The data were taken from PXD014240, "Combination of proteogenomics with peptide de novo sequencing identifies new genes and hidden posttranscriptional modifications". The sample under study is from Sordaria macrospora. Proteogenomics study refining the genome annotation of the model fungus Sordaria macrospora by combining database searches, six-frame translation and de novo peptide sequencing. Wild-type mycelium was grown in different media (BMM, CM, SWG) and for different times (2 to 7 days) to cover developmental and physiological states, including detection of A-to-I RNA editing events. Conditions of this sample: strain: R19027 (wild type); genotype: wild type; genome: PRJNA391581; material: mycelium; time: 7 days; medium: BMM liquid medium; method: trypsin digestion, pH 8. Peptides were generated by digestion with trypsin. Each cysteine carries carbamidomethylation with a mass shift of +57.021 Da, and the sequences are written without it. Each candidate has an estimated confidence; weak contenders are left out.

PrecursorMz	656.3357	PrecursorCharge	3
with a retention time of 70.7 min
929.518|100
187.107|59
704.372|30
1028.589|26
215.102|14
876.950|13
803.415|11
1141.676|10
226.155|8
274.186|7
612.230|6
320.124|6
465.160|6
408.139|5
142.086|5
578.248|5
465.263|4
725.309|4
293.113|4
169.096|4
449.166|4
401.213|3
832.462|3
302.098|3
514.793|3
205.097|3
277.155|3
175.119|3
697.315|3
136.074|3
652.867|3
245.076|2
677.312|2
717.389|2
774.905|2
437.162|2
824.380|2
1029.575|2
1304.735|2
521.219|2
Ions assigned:
mz,ion
136.07,Y immonium
175.12,y1
187.11,a2
205.10,FG internal
215.10,b2
226.16,PK internal
245.08,DE internal
274.19,y2
277.16,YI internal
293.11,EY internal
302.10,GDE internal
320.12,FGD internal
408.14,DEY internal
449.17,FGDE internal
465.16,GDEY internal
465.26,y8 2+
514.79,y9 2+
521.22,DEYI internal
652.87,y11 2+
704.37,y6
717.39,y12 2+
774.91,y13 2+
803.42,y14 2+
832.46,y7
876.95,y15 2+
929.52,y8
1028.59,y9
1141.68,y10
1304.74,y11
Top candidate: DVFGDEYIVPKPGFEVR
Posterior probability: 99%
Monoisotopic mass: 1965.9836 Da; Precursor error: +0.8 ppm; Intensity explained: 90%; Bond coverage: 12 of 16; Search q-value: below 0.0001; Neutral mass: 1965.985 Da; Order not shown by the fragments: D1-V2, P12-E15